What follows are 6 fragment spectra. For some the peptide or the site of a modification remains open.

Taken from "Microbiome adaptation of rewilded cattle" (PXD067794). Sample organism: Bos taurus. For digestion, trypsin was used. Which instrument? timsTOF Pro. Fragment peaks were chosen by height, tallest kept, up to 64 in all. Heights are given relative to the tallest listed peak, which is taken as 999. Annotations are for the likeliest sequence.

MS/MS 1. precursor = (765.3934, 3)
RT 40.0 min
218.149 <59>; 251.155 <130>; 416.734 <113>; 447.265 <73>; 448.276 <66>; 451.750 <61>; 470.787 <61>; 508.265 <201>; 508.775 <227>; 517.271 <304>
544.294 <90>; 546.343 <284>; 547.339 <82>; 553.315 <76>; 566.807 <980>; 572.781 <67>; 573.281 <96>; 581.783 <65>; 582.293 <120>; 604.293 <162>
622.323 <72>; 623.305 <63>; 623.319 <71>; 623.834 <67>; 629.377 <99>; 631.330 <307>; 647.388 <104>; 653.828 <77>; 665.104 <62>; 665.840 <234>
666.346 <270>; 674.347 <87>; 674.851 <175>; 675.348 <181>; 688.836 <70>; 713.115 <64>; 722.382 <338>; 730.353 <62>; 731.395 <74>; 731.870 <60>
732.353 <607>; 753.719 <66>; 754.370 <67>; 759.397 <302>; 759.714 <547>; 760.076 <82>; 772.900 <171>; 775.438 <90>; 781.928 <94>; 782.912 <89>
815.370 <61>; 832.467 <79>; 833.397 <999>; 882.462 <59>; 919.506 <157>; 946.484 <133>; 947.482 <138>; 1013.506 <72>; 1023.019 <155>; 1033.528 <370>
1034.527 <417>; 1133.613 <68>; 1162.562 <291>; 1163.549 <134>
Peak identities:
y_2	218.149
b_2	251.155
b_8 2+	416.734
b_4	447.265
b_10-H2O 2+	508.265
b_10 2+	517.271
b_5	546.343
b_11 2+	566.807
y_11-H2O 2+	572.781
y_11 2+	581.783
y_6	604.293
b_12-H2O 2+	622.323
b_6-H2O	629.377
b_12 2+	631.330
b_6	647.388
b_13-H2O 2+	665.840
b_13-H2O 2+ M+1	666.346
b_13 2+	674.851
b_13 2+ M+1	675.348
b_14-H2O 2+	722.382
b_14 2+	731.395
y_7	732.353
precursor-H2O 3+	759.397
precursor-NH3 3+	759.714
b_15-H2O 2+	772.900
b_7	775.438
b_15 2+	781.928
b_8	832.467
y_8	833.397
b_9	919.506
y_9	946.484
y_9 M+1	947.482
y_20-H2O 2+	1013.506
b_10	1033.528
b_10 M+1	1034.527
y_11	1162.562
Putative IDs:
1) HIPVVTQGSNVQ(deam)SLTQDDGVAK (60%)
2) HIPVVTQGSN(deam)VQSLTQDDGVAK (40%)
The peaks do not settle the modification site.
Source protein: Complement C3 (C3, Q2UVX4) | Species: Bos taurus | Precursor neutral mass: 2293.158 Da

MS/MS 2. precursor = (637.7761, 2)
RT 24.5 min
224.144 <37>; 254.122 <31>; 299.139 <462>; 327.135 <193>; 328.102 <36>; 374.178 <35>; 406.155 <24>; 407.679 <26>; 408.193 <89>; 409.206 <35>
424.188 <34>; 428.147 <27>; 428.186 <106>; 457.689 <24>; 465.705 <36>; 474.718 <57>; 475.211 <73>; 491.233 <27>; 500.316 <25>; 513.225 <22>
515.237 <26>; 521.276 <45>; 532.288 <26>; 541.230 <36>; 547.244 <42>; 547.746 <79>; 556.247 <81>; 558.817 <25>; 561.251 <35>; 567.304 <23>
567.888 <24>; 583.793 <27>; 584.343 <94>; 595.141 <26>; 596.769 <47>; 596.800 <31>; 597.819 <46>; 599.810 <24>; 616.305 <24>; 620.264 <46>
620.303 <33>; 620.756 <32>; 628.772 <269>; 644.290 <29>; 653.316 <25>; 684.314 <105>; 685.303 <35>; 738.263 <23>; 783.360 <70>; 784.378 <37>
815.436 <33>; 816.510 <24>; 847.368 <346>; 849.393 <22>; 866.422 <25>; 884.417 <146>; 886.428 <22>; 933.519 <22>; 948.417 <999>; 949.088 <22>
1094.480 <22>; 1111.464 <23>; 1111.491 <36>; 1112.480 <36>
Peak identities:
a_2	299.139
b_2	327.135
y_3	408.193
y_6 2+	424.188
b_3	428.186
y_7-H2O 2+	465.705
y_7 2+	474.718
y_4	521.276
y_8-H2O 2+	547.244
y_8 2+	556.247
precursor-H2O 2+	628.772
y_5	684.314
y_6	847.368
y_7-CH4SO	884.417
y_7	948.417
y_8-NH3	1094.480
y_8	1111.491
Putative IDs:
1) YYTYM(diox)IM(ox)NK (90%)
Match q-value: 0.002 | Source protein: Complement C3 (C3, Q2UVX4) | Species: Bos taurus | Precursor neutral mass: 1273.538 Da

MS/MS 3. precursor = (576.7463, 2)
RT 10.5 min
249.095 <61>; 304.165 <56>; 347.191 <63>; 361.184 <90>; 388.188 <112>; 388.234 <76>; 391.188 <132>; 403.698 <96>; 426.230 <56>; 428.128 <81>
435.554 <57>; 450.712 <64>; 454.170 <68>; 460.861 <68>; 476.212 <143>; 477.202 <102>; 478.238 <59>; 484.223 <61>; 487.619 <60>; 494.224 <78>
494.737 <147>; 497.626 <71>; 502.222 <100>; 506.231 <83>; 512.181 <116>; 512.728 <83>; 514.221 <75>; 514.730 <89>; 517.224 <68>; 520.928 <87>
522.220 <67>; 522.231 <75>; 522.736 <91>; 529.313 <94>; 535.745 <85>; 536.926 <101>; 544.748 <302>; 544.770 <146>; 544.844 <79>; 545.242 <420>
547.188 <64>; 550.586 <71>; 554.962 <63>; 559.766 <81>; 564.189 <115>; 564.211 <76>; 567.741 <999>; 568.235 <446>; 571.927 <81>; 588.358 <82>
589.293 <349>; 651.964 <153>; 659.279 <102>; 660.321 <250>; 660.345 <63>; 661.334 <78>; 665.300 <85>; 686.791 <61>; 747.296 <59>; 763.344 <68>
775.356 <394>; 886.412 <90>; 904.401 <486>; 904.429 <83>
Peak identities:
b_2	249.095
y_2	304.165
y_3	361.184
y_7 2+	388.188
y_4	476.212
y_9-H2O 2+	494.224
precursor-CH4SO 2+	544.748
b_5	564.189
precursor-H2O 2+	567.741
precursor-NH3 2+	568.235
y_5	589.293
b_6-H2O	659.279
y_6	660.321
y_7	775.356
y_8	904.401
Putative IDs:
1) M(ox)TEDAIDGER (99%)
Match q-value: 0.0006 | Source protein: Complement C3 (C3, Q2UVX4) | Species: Bos taurus | Precursor neutral mass: 1151.478 Da | Cleavage: one end was not made by the enzyme

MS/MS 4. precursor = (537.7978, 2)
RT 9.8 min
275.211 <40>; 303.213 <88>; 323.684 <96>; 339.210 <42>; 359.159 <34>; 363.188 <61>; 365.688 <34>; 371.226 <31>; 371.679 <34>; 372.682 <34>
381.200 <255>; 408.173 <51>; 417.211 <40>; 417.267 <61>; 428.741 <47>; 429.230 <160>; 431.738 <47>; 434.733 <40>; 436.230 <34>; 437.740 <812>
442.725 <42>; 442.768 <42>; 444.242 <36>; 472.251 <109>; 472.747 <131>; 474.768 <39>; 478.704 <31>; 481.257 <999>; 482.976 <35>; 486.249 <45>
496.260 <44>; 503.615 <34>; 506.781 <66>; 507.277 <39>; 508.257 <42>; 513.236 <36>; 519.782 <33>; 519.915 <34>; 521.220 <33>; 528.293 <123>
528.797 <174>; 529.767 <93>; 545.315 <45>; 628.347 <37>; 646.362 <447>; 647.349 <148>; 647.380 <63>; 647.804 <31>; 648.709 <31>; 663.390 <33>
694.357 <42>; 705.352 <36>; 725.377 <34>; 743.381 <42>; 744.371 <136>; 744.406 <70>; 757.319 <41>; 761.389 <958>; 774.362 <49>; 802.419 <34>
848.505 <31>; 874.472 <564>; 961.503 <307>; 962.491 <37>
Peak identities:
y_2	303.213
y_5 2+	323.684
y_6-NH3 2+	372.682
y_6 2+	381.200
b_4	429.230
y_7 2+	437.740
y_8-H2O 2+	472.251
y_8-NH3 2+	472.747
y_8 2+	481.257
y_4-NH3	528.293
precursor-H2O 2+	528.797
y_4	545.315
y_5-H2O	628.347
y_5	646.362
y_6-H2O	743.381
y_6	761.389
y_7	874.472
y_8	961.503
Putative IDs:
1) LSIN(deam)TQNKR (99%)
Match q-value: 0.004 | Source protein: Complement C3 (C3, Q2UVX4) | Species: Bos taurus | Precursor neutral mass: 1073.581 Da

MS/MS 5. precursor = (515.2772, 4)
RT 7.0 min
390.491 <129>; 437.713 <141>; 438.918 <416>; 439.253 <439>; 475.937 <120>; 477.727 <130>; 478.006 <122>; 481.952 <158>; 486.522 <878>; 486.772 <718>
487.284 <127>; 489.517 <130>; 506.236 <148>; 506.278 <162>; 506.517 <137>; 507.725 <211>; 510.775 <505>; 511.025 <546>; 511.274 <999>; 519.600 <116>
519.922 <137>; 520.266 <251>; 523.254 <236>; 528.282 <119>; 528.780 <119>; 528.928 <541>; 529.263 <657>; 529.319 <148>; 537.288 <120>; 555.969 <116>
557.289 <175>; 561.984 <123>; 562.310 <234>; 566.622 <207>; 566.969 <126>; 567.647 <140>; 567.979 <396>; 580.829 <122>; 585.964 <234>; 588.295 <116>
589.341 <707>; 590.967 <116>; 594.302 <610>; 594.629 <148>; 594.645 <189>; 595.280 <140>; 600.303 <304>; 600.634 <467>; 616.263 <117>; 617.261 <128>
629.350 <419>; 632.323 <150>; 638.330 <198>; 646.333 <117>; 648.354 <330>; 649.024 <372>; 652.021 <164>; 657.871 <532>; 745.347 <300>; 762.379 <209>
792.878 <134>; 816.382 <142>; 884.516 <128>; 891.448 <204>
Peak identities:
y_11 3+	438.918
y_11 3+ M+1	439.253
y_17 4+	486.522
y_17 4+ M+1	486.772
precursor-H2O 4+	510.775
precursor-NH3 4+	511.025
precursor-NH3 4+ M+1	511.274
internal-HHRP	528.282
b_14 3+	528.928
b_14 3+ M+1	529.263
b_15 3+	566.622
y_14 3+	567.647
y_10-NH3 2+	580.829
y_10 2+	589.341
b_16 3+	600.303
b_16 3+ M+1	600.634
b_6	616.263
y_16 3+	629.350
y_17 3+	648.354
y_11 2+	657.871
b_14 2+	792.878
y_8	884.516
b_16-NH3 2+	891.448
Putative IDs:
1) N(deam)GGKEEKHHRPGQQITLK (85%)
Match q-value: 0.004 | Source protein: Complement C3 (C3, Q2UVX4) | Species: Bos taurus | Precursor neutral mass: 2057.080 Da

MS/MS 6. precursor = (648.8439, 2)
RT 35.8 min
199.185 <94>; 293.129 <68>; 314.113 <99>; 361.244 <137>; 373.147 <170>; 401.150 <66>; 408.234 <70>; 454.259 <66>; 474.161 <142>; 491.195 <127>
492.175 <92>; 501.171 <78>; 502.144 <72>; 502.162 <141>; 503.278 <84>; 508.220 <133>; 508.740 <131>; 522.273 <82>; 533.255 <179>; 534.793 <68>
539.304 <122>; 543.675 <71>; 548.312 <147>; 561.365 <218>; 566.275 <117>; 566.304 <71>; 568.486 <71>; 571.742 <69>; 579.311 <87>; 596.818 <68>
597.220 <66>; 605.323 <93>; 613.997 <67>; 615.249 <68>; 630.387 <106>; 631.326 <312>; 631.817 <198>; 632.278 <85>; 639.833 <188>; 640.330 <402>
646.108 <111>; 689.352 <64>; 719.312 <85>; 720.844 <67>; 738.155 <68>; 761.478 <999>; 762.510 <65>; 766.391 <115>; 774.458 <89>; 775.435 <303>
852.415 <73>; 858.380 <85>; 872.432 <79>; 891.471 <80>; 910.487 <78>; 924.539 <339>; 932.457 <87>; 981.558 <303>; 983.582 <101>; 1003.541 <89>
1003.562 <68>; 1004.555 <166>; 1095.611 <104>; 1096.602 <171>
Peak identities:
y_3	361.244
b_4	373.147
y_8-NH3 2+	454.259
y_10-H2O 2+	539.304
y_10 2+	548.312
y_5	561.365
y_11-NH3 2+	596.818
y_11 2+	605.323
y_6-H2O	630.387
b_6-NH3	632.278
precursor-H2O 2+	639.833
precursor-NH3 2+	640.330
b_7-NH3	719.312
y_7	761.478
y_8	924.539
y_9	981.558
y_10	1095.611
Putative IDs:
1) SNNGYLSTVTIK (99%)
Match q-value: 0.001 | Source protein: Complement C3 (C3, Q2UVX4) | Species: Bos taurus | Precursor neutral mass: 1295.673 Da | Cleavage: one end was not made by the enzyme